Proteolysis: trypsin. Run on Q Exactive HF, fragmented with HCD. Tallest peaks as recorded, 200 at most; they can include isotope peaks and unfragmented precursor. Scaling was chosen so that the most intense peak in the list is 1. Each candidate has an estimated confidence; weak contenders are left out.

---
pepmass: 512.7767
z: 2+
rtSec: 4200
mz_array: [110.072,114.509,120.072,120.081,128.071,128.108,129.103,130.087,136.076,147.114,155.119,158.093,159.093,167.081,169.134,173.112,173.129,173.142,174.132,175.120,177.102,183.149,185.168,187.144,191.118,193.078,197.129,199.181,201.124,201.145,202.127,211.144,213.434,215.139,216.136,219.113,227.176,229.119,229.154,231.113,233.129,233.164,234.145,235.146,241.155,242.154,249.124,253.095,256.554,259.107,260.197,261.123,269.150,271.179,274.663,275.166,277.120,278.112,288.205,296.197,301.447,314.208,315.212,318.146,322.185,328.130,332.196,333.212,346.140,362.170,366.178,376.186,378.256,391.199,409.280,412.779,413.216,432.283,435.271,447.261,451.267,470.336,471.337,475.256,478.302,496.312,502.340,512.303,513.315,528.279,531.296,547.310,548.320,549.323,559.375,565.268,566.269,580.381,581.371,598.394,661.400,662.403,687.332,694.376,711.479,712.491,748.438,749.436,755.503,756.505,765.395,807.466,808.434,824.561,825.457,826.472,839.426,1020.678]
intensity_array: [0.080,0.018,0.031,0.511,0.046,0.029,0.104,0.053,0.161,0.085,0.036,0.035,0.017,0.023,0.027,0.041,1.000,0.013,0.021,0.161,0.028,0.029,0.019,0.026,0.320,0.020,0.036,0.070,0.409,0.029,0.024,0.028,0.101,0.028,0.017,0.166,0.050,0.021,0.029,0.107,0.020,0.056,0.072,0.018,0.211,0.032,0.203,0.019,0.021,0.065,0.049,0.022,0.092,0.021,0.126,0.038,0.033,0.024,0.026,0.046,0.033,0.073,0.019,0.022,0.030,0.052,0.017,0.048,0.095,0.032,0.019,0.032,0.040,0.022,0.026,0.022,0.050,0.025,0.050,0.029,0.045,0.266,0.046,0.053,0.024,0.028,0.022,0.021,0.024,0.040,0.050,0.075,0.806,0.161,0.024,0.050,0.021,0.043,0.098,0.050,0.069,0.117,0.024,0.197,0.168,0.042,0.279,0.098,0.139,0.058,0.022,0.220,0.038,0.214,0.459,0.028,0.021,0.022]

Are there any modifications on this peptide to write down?
Modifications to report: none.

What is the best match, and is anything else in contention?
EFSLPYLR
Reliability: very high, 99%

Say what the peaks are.
175.120: y1, 288.205: y2, 451.267: y3, 548.320: y4, 274.663: y4++, 661.400: y5, 748.438: y6, 277.120: b2, 158.093: y1-NH3, 271.179: y2-NH3, 531.296: y4-NH3, 259.107: b2-H2O, 346.140: b3-H2O, 249.124: a2, 120.081: imm F, 136.076: imm Y, 275.166: y4++ iso1, 549.323: y4 iso1, 749.436: y6 iso1
Apparently also in the isolation window: AFLFDVVSK [z=2] - 147.114: y1, 219.113: b2, 234.145: y2, 332.196: b3, 333.212: y3, 432.283: y4, 547.310: y5, 694.376: y6, 807.466: y7